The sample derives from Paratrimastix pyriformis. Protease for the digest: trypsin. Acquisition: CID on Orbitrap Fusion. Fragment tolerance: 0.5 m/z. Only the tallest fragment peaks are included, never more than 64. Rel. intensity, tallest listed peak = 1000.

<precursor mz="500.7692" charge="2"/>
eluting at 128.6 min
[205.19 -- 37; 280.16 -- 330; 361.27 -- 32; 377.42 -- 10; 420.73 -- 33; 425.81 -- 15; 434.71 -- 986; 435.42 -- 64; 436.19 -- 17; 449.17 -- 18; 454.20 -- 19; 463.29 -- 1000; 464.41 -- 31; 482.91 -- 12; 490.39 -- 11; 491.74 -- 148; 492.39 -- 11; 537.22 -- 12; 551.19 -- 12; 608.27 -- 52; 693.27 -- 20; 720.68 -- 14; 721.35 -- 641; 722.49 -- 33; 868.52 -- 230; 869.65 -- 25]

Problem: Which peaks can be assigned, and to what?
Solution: 280.16 = y3 | 491.74 = prec-H2O²⁺ | 608.27 = b4 | 721.35 = b5 | 722.49 = b5 iso1 | 868.52 = b6 | 869.65 = b6 iso1

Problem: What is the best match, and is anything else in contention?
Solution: (tmt)-FSSGLFGG (99%)